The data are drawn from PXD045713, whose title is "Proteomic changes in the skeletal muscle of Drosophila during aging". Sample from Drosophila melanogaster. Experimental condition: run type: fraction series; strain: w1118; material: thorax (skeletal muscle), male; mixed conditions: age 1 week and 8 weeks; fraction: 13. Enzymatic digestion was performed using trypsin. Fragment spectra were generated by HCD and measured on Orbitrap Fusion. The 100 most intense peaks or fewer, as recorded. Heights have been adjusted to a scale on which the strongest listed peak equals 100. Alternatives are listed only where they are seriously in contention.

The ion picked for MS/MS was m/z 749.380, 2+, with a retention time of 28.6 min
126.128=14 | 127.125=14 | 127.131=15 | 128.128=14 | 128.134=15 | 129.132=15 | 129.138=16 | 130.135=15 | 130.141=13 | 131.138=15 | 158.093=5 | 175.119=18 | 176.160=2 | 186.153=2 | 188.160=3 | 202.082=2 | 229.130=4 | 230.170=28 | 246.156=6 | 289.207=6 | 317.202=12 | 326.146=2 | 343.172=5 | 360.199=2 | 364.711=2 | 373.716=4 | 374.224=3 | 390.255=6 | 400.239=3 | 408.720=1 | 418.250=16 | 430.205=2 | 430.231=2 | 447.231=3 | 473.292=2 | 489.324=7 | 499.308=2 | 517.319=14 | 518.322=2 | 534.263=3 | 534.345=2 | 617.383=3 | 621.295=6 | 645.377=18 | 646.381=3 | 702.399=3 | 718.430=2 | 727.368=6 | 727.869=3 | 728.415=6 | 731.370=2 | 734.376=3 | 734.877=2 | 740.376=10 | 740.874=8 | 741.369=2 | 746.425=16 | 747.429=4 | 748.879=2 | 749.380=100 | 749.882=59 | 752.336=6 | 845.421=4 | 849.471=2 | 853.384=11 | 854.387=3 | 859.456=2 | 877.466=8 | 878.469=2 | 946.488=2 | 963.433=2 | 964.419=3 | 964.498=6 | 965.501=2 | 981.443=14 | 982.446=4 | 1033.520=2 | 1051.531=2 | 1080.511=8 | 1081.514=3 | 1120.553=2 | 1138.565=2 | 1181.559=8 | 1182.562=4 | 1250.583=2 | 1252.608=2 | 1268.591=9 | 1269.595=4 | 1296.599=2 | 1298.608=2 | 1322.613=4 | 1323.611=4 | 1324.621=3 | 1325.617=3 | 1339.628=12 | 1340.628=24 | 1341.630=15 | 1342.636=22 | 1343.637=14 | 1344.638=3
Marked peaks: 749.380 (prec^2+) | 749.882 (prec^2+ 13C) | 230.170 (intact tag) | 645.377 (b4) | 175.119 (y1) | 746.425 (b5) | 418.250 (b2) | 129.138 (reporter) | 127.131 (reporter) | 128.134 (reporter) | 130.135 (reporter) | 131.138 (reporter) | 129.132 (reporter) | 517.319 (b3) | 128.128 (reporter) | 126.128 (reporter) | 981.443 (y9) | 127.125 (reporter) | 130.141 (reporter) | 317.202 (b1) | 853.384 (y8) | 740.376 (prec-18^2+) | 1181.559 (y11) | 1080.511 (y10) | 740.874 (prec-18^2+ 13C) | 877.466 (b6) | 489.324 (a3) | 289.207 (a1) | 752.336 (y7) | 246.156 (y2) | 621.295 (y6) | 964.498 (b7) | 390.255 (a2) | 728.415 (b5-18) | 158.093 (y1-17) | 343.172 (y3-17) | 982.446 (y9 13C) | 1182.562 (y11 13C) | 747.429 (b5 13C) | 229.130 (y2-17) | 1081.514 (y10 13C) | 534.263 (y5) | 617.383 (a4) | 646.381 (b4 13C) | 964.419 (y9-17) | 854.387 (y8 13C) | 400.239 (b2-18) | 447.231 (y4) | 718.430 (a5) | 1252.608 (b10) | 1051.531 (b8) | 963.433 (y9-18) | 1033.520 (b8-18) | 360.199 (y3) | 859.456 (b6-18) | 878.469 (b6 13C) | 499.308 (b3-18) | 518.322 (b3 13C) | 430.231 (int TVQT) | 1120.553 (b9-18) | 849.471 (a6) | 946.488 (b7-18) | 965.501 (b7 13C) | 741.369 (prec-18^2+ 13C2) | 1138.565 (b9) | 430.205 (y4-17) | 202.082 (int SN)
Best candidate: [+229.1629]-STVQTMSSSNAR [99%]
Modified residues: a TMT 6/10/11-plex tag on the N-terminus
Calculated monoisotopic mass: 1496.7456 Da
Matched intensity: 78%
Precursor neutral mass: 1496.745 Da
Order not shown by the fragments: none